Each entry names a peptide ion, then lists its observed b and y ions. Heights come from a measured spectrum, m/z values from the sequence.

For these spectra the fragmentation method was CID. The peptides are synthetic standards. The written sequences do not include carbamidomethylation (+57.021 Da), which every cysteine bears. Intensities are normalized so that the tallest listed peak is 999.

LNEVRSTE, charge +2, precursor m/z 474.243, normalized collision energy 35
    ion 720.352: 999 (y6+)
    ion 456.245: 599 (b4+)
    ion 591.310: 519 (y5+)
    ion 492.241: 500 (y4+)
    ion 228.134: 430 (b2+)
    ion 357.177: 280 (b3+)
    ion 800.426: 270 (b7+)
    ion 834.395: 170 (y7+)
    ion 417.701: 100 (y7++)
    ion 148.060: 90 (y1+)
    ion 400.717: 90 (b7++)
    ion 612.346: 90 (b5+)
    ion 249.108: 50 (y2+)
    ion 336.140: 50 (y3+)
    ion 699.378: 50 (b6+)
    ion 360.680: 20 (y6++)

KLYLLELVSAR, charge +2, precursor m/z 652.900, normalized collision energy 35
    ion 1063.615: 999 (y9+)
    ion 787.467: 929 (y7+)
    ion 674.383: 759 (y6+)
    ion 900.551: 529 (y8+)
    ion 1176.699: 509 (y10+)
    ion 545.341: 440 (y5+)
    ion 631.418: 440 (b5+)
    ion 518.334: 390 (b4+)
    ion 432.257: 270 (y4+)
    ion 972.613: 210 (b8+)
    ion 333.188: 180 (y3+)
    ion 760.460: 170 (b6+)
    ion 873.544: 160 (b7+)
    ion 242.186: 90 (b2+)
    ion 405.250: 80 (b3+)
    ion 588.853: 70 (y10++)
    ion 1059.645: 50 (b9+)
    ion 246.156: 40 (y2+)
    ion 1130.682: 40 (b10+)
    ion 532.311: 30 (y9++)
    ion 565.845: 30 (b10++)
    ion 316.213: 20 (b5++)
    ion 450.779: 20 (y8++)
    ion 530.326: 20 (b9++)
    ion 273.174: 10 (y5++)

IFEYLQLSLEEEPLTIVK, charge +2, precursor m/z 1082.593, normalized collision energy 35
    ion 1257.694: 999 (y11+)
    ion 1057.578: 719 (y9+)
    ion 670.450: 609 (y6+)
    ion 928.535: 519 (y8+)
    ion 907.492: 420 (b7+)
    ion 1170.662: 410 (y10+)
    ion 1494.736: 390 (b12+)
    ion 799.492: 350 (y7+)
    ion 1370.778: 350 (y12+)
    ion 794.408: 240 (b6+)
    ion 1236.651: 240 (b10+)
    ion 1498.836: 220 (y13+)
    ion 1365.694: 210 (b11+)
    ion 994.524: 180 (b8+)
    ion 1107.609: 140 (b9+)
    ion 666.350: 130 (b5+)
    ion 553.266: 80 (b4+)
    ion 1611.920: 80 (y14+)
    ion 1805.921: 80 (b15+)
    ion 359.265: 70 (y3+)
    ion 460.313: 70 (y4+)
    ion 1704.873: 60 (b14+)
    ion 952.517: 50 (y16++)
    ion 1919.005: 50 (b16+)
    ion 390.202: 40 (b3+)
    ion 749.922: 30 (y13++)
    ion 1774.984: 30 (y15+)
    ion 573.397: 20 (y5+)
    ion 629.350: 20 (y11++)
    ion 887.995: 20 (y15++)

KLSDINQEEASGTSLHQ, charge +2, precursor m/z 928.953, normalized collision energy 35
    ion 855.918: 999 (b16++)
    ion 800.390: 519 (y8+)
    ion 1573.770: 509 (b15+)
    ion 1300.576: 450 (y12+)
    ion 1058.475: 410 (y10+)
    ion 729.353: 400 (y7+)
    ion 864.905: 330 (y16++)
    ion 1128.553: 320 (b10+)
    ion 1413.661: 300 (y13+)
    ion 1057.516: 280 (b9+)
    ion 642.321: 250 (y6+)
    ion 1215.585: 230 (b11+)
    ion 799.431: 170 (b7+)
    ion 444.245: 160 (b4+)
    ion 557.329: 160 (b5+)
    ion 1615.719: 160 (y15+)
    ion 284.135: 150 (y2+)
    ion 1373.654: 140 (b13+)
    ion 1186.533: 110 (y11+)
    ion 484.251: 100 (y4+)
    ion 730.847: 100 (b14++)
    ion 671.372: 90 (b6+)
    ion 1460.686: 90 (b14+)
    ion 1528.687: 70 (y14+)
    ion 585.299: 60 (y5+)
    ion 1272.607: 50 (b12+)
    ion 1728.803: 50 (y16+)
    ion 397.219: 40 (y3+)
    ion 529.262: 40 (b9++)
    ion 687.331: 40 (b13++)
    ion 636.807: 30 (b12++)
    ion 787.389: 30 (b15++)
    ion 1710.829: 30 (b16+)
    ion 329.218: 20 (b3+)
    ion 608.296: 20 (b11++)
    ion 650.792: 20 (y12++)
    ion 707.334: 20 (y13++)
    ion 808.363: 20 (y15++)

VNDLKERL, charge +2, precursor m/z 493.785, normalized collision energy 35
    ion 444.251: 999 (y7++)
    ion 545.341: 596 (y4+)
    ion 329.146: 494 (b3+)
    ion 658.425: 464 (y5+)
    ion 773.452: 464 (y6+)
    ion 417.246: 444 (y3+)
    ion 387.229: 404 (y6++)
    ion 329.716: 282 (y5++)
    ion 428.238: 262 (b7++)
    ion 288.203: 161 (y2+)
    ion 214.119: 141 (b2+)
    ion 442.230: 71 (b4+)
    ion 699.367: 61 (b6+)
    ion 887.495: 61 (y7+)
    ion 273.174: 30 (y4++)
    ion 570.325: 10 (b5+)

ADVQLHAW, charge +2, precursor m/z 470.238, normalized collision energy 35
    ion 377.206: 999 (y6++)
    ion 526.277: 779 (y4+)
    ion 654.336: 759 (y5+)
    ion 753.404: 539 (y6+)
    ion 413.193: 470 (y3+)
    ion 527.282: 400 (b5+)
    ion 414.198: 260 (b4+)
    ion 286.140: 240 (b3+)
    ion 735.378: 240 (b7+)
    ion 187.071: 180 (b2+)
    ion 664.341: 180 (b6+)
    ion 276.134: 150 (y2+)
    ion 205.097: 140 (y1+)
    ion 434.719: 60 (y7++)
    ion 868.431: 50 (y7+)
    ion 368.193: 20 (b7++)
    ion 327.672: 10 (y5++)

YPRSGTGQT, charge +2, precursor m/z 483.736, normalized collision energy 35
    ion 424.206: 999 (b8++)
    ion 847.406: 280 (b8+)
    ion 402.204: 260 (y8++)
    ion 719.347: 150 (b7+)
    ion 662.326: 130 (b6+)
    ion 417.224: 90 (b3+)
    ion 706.348: 80 (y7+)
    ion 406.193: 70 (y4+)
    ion 803.401: 50 (y8+)
    ion 550.247: 40 (y6+)
    ion 561.278: 40 (b5+)
    ion 261.123: 30 (b2+)
    ion 463.215: 30 (y5+)
    ion 504.257: 30 (b4+)
    ion 248.124: 20 (y2+)
    ion 360.177: 20 (b7++)
    ion 305.146: 10 (y3+)

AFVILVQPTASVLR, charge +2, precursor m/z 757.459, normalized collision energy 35
    ion 871.500: 999 (y8+)
    ion 743.441: 799 (y7+)
    ion 643.418: 749 (b6+)
    ion 970.568: 699 (y9+)
    ion 544.349: 450 (b5+)
    ion 1083.652: 270 (y10+)
    ion 771.476: 240 (b7+)
    ion 431.265: 200 (b4+)
    ion 545.341: 140 (y5+)
    ion 598.872: 120 (y11++)
    ion 318.181: 90 (b3+)
    ion 474.303: 70 (y4+)
    ion 648.406: 50 (y12++)
    ion 1196.736: 50 (y11+)
    ion 542.330: 40 (y10++)
    ion 1040.614: 40 (b10+)
    ion 387.271: 30 (y3+)
    ion 1339.798: 30 (b13+)
    ion 288.203: 20 (y2+)
    ion 436.253: 20 (y8++)
    ion 646.388: 20 (y6+)
    ion 868.529: 20 (b8+)
    ion 969.577: 20 (b9+)
    ion 1127.646: 10 (b11+)

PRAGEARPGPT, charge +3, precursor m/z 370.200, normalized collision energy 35
    ion 446.741: 999 (b9++)
    ion 364.190: 619 (y7++)
    ion 511.262: 150 (b5+)
    ion 256.135: 70 (b5++)
    ion 217.118: 60 (y2+)
    ion 291.653: 50 (b6++)
    ion 582.299: 30 (b6+)
    ion 254.161: 20 (b2+)
    ion 369.704: 20 (b7++)
    ion 382.220: 20 (b4+)
    ion 598.331: 20 (y6+)
    ion 274.140: 10 (y3+)
    ion 495.267: 10 (b10++)
    ion 506.270: 10 (y10++)
    ion 527.294: 10 (y5+)

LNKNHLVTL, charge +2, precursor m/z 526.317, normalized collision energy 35
    ion 819.484: 999 (b7+)
    ion 460.769: 969 (b8++)
    ion 233.150: 589 (y2+)
    ion 469.775: 400 (y8++)
    ion 410.245: 380 (b7++)
    ion 720.415: 290 (b6+)
    ion 470.272: 200 (b4+)
    ion 824.499: 180 (y7+)
    ion 412.753: 150 (y7++)
    ion 607.331: 150 (b5+)
    ion 228.134: 130 (b2+)
    ion 696.404: 90 (y6+)
    ion 360.711: 70 (b6++)
    ion 332.218: 60 (y3+)
    ion 582.361: 60 (y5+)
    ion 445.302: 50 (y4+)
    ion 920.531: 50 (b8+)
    ion 938.542: 40 (y8+)
    ion 356.229: 10 (b3+)

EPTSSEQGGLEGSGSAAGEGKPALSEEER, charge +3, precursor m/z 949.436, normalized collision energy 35
    ion 1044.496: 999 (y22++)
    ion 930.453: 440 (y8+)
    ion 1108.525: 430 (y23++)
    ion 1015.985: 390 (y21++)
    ion 1173.046: 280 (y24++)
    ion 794.384: 190 (y16++)
    ion 1099.514: 160 (b24++)
    ion 651.320: 150 (y12++)
    ion 987.474: 140 (y20++)
    ion 686.839: 120 (y13++)
    ion 1216.562: 90 (y25++)
    ion 837.900: 80 (y17++)
    ion 649.279: 60 (y5+)
    ion 722.357: 60 (y14++)
    ion 465.730: 50 (y8++)
    ion 1310.602: 50 (y27++)
    ion 762.363: 30 (y6+)
    ion 765.873: 30 (y15++)
    ion 816.337: 30 (b8+)
    ion 1115.485: 30 (b11+)
    ion 1207.551: 30 (b26++)
    ion 1259.539: 30 (b13+)
    ion 759.316: 20 (b7+)
    ion 833.400: 20 (y7+)
    ion 986.443: 20 (b10+)
    ion 1301.633: 20 (y12+)
    ion 622.810: 10 (y11++)
    ion 1007.453: 10 (b22++)

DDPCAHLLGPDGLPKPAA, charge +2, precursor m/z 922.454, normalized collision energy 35
    ion 807.427: 999 (y16++)
    ion 865.478: 280 (y9+)
    ion 653.398: 160 (y7+)
    ion 1361.615: 160 (b13+)
    ion 809.325: 140 (b7+)
    ion 1035.583: 130 (y11+)
    ion 1191.510: 130 (b11+)
    ion 483.293: 110 (y5+)
    ion 877.930: 60 (b17++)
    ion 979.430: 60 (b9+)
    ion 1148.667: 60 (y12+)
    ion 1285.726: 60 (y13+)
    ion 696.241: 50 (b6+)
    ion 678.885: 30 (y14++)
    ion 1356.763: 30 (y14+)
    ion 1586.763: 30 (b15+)
    ion 559.182: 20 (b5+)
    ion 842.412: 10 (b16++)
    ion 1248.531: 10 (b12+)

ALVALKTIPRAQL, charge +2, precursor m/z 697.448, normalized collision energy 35
    ion 798.483: 999 (y7+)
    ion 584.352: 619 (y5+)
    ion 926.578: 539 (y8+)
    ion 605.388: 200 (y11++)
    ion 355.234: 190 (b4+)
    ion 468.318: 180 (b5+)
    ion 1039.662: 160 (y9+)
    ion 555.853: 140 (y10++)
    ion 284.197: 130 (b3+)
    ion 631.901: 110 (b12++)
    ion 810.545: 110 (b8+)
    ion 1110.699: 80 (y10+)
    ion 596.413: 70 (b6+)
    ion 661.930: 70 (y12++)
    ion 463.793: 50 (y8++)
    ion 567.872: 50 (b11++)
    ion 487.299: 40 (y4+)
    ion 520.335: 30 (y9++)
    ion 532.353: 20 (b10++)
    ion 1209.768: 20 (y11+)
    ion 1134.736: 10 (b11+)

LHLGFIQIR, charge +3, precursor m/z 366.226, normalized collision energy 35
    ion 416.262: 999 (y3+)
    ion 341.208: 549 (b6++)
    ion 405.237: 460 (b7++)
    ion 288.203: 370 (y2+)
    ion 568.324: 370 (b5+)
    ion 265.176: 140 (y4++)
    ion 208.634: 120 (y3++)
    ion 681.408: 110 (b6+)
    ion 529.346: 50 (y4+)
    ion 461.779: 40 (b8++)
    ion 175.119: 30 (y1+)
    ion 284.666: 30 (b5++)
    ion 251.150: 10 (b2+)
    ion 423.763: 10 (y7++)